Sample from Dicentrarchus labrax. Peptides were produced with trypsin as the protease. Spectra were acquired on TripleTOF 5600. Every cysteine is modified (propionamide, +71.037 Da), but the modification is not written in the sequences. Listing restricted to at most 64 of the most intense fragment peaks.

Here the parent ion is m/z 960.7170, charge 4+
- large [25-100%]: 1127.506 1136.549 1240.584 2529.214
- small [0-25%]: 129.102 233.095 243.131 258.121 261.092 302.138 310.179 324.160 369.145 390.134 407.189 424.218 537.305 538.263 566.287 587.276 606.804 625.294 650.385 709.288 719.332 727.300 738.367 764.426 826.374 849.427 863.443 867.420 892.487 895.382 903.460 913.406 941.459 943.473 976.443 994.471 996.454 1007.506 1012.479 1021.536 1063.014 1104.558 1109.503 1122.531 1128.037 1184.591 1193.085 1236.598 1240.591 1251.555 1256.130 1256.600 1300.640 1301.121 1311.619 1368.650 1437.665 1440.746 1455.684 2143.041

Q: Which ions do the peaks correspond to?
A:
mz,ion
310.18,y2
424.22,y3
537.31,y4
650.39,y5
764.43,y6
892.49,y7
1021.54,y8
1184.59,y9
1440.75,y11
943.47,y15++
1007.51,y16++
2143.04,y17
1136.55,y18++
1193.09,y19++
1236.60,y20++
2529.21,y21
1300.64,y22++
867.42,y22+++
261.09,b2
390.13,b3
727.30,b6
826.37,b7
913.41,b8
1012.48,b9
1127.51,b10
1240.58,b11
1311.62,b12
1368.65,b13
1455.68,b14
129.10,y1-H2O
407.19,y3-NH3
1063.01,y17-H2O++
1128.04,y18-NH3++
1256.13,y21-H2O++
1256.60,y21-NH3++
709.29,b6-H2O
895.38,b8-H2O
994.47,b9-H2O
1109.50,b10-H2O
1437.67,b14-H2O
719.33,b14-H2O++
233.10,a2

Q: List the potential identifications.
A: MEEISHVSVDIAGSLEEQMNSLKQYEQNIINYK
Match probability: 99%
Competing matches: nothing close

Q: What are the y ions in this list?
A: y2, y3, y4, y5, y6, y7, y8, y9, y11, y15, y16, y17, y18, y19, y20, y21 and y22.

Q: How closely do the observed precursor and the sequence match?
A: -0.1 ppm, based on a calculated m/z of 960.7171.

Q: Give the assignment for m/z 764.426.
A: At m/z 764.426 the ion is y6, which denotes the last 6 residues (NIINYK), charge 1+.

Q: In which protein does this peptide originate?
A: Alpha-actinin-3 (A0A8C4FFA3), residues 638 to 670 (other genes whose proteins hold it: 9).